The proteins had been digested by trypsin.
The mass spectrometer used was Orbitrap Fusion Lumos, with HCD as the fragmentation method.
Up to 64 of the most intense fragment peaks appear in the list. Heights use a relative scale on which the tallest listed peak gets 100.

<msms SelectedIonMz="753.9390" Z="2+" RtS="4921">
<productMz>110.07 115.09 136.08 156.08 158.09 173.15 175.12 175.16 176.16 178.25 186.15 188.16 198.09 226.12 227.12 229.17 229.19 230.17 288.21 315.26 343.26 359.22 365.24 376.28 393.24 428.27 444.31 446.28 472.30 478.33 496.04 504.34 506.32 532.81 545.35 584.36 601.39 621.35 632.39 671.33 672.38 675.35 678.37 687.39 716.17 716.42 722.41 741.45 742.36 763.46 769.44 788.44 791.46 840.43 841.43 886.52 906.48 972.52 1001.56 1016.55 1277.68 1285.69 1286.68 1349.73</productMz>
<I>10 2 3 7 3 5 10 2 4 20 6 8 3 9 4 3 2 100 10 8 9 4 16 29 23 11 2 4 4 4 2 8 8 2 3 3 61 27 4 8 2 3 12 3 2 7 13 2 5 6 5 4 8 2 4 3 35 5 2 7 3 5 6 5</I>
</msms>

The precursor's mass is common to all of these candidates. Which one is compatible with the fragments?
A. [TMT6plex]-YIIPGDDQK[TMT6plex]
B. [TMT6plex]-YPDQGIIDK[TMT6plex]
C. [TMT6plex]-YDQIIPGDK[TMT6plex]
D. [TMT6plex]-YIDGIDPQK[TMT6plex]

[TMT6plex]-YIDGIDPQK[TMT6plex], option D. Series b and y, matched ions: 5 for A, 3 for B, 3 for C and 12 for D.

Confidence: 99%
Fragment annotation:
376.28: y(1) +K[TMT6plex]
504.34: y(2) +Q
601.39: y(3) +P
716.42: y(4) +D
886.52: y(6) +GI
1001.56: y(7) +D
393.24: b(1) +[TMT6plex]-Y
506.32: b(2) +I
621.35: b(3) +D
678.37: b(4) +G
791.46: b(5) +I
906.48: b(6) +D
584.36: y(3)-17
365.24: a(1)
478.33: a(2)
763.46: a(5)
226.12: PQ internal
136.08: imm(Y)
230.17: cleaved tag